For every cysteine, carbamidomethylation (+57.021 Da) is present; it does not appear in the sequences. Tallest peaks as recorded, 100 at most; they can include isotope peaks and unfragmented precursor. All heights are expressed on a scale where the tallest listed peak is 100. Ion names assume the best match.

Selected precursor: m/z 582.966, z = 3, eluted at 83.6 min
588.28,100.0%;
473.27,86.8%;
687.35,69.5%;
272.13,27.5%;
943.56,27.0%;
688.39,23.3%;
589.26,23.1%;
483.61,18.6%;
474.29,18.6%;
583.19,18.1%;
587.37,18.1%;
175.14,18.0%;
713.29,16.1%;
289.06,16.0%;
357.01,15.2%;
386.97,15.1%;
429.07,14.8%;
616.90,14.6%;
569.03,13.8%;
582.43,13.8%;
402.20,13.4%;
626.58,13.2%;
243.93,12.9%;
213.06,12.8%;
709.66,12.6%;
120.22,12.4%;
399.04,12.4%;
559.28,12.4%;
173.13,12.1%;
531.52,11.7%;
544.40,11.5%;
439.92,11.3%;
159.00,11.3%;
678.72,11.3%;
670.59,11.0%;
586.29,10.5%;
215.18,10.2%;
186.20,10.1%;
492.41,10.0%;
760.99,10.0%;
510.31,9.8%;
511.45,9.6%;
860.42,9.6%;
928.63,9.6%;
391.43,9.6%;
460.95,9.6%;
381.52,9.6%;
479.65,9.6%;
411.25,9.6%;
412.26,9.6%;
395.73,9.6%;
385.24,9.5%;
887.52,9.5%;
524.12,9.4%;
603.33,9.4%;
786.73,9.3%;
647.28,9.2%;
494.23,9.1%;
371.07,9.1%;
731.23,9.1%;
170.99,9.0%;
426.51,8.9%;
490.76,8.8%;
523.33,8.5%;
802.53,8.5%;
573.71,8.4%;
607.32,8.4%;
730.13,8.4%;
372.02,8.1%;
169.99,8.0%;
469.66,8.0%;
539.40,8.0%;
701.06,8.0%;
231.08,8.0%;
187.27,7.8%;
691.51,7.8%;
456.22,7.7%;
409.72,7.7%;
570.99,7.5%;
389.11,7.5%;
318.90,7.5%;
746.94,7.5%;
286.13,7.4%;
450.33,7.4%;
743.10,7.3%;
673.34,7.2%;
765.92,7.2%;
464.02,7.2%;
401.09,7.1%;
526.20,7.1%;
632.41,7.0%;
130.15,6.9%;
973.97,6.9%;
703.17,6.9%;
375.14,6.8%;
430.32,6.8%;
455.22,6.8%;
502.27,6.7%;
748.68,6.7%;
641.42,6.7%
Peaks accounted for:
175.14  y1 +R
289.06  y2 +N
402.20  y3 +I
473.27  y4 +A
588.28  y5 +D
687.35  y6 +V
887.52  y8 +TV
170.99  b2 +IG
587.37  b5 +WMV
731.23  b7 +GS
860.42  b8 +E
673.34  b13^2+
730.13  b14^2+ +I
272.13  y2-NH3
385.24  y3-NH3
455.22  y4-H2O
456.22  y4-NH3
713.29  b7-H2O
559.28  a5
159.00  W immonium
474.29  y4 isotope
589.26  y5 isotope
688.39  y6 isotope
Putative IDs:
* IGWMVGSETVVDAINR - 99%
Mods: none
Formula: C76H123N21O24S
Monoisotopic mass: 1745.8771 Da
Bond coverage: 10 of 15
Taxon: Methylorubrum extorquens
Measured neutral mass: 1745.876 Da
Order not shown by the fragments: I1-G2, W3-V5, G6-S7, T9-V10

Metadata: The sample originates from Methylorubrum extorquens PA1. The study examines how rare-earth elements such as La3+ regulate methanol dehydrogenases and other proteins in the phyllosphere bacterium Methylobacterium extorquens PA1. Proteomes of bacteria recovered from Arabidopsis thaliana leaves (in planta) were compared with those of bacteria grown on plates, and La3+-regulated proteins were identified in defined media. Sample details: strain: PA1; material: bacterial cells. Proteins were cut into peptides with trypsin. The mass spectrometer used was Orbitrap Fusion, with HCD as the fragmentation method. Fragments were measured at unit resolution, so match them within 0.5 m/z.